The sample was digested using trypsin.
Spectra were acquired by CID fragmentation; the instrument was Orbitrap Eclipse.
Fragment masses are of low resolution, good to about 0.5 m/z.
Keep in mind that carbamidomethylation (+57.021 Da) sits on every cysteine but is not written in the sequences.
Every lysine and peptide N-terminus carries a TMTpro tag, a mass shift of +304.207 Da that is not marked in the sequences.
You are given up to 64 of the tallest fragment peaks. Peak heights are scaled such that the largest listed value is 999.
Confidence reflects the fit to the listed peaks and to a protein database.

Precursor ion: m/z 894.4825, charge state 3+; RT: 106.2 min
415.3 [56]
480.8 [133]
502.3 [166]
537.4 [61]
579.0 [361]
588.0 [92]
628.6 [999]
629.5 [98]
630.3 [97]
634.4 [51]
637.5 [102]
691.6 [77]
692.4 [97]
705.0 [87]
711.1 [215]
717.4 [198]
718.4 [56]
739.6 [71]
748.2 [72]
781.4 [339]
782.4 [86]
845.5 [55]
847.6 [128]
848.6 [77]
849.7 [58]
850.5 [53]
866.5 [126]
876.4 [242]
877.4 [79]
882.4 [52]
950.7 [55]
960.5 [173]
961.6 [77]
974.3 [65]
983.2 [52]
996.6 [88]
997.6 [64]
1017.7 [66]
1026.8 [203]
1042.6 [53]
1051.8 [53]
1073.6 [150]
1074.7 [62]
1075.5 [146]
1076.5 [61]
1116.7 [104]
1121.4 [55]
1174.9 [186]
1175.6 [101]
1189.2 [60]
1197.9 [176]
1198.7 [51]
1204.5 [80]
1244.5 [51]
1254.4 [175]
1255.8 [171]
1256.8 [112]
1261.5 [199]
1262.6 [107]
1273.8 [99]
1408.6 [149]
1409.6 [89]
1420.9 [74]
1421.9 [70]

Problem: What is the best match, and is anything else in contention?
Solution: {"QTVTLLLTVFGEDDQSQDVLR": "very strong, 99%"}

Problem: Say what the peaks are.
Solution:
628.6	b9-H2O^2
579.0	b8-H2O^2
711.1	b10^2
1026.8	b16^2
1261.5	y11
717.4	y6
1197.9	b19^2
1254.4	b20^2
960.5	y8
1255.8	b9-H2O
502.3	y4
1073.6	b7
1408.6	y12
1075.5	y9
480.8	y8^2 or b6^2
847.6	b5
1262.6	y11 isotope
637.5	b9^2
1273.8	b9
630.3	y5
588.0	b8^2
1409.6	y12 isotope
705.0	y12^2
1204.5	y10
961.6	y8 isotope
848.6	b5 isotope
1420.9	b10
739.6	b11^2
1421.9	b10 isotope
1017.7	b16-H2O^2
1076.5	y9 isotope
718.4	y6 isotope
845.5	y7
983.2	b15^2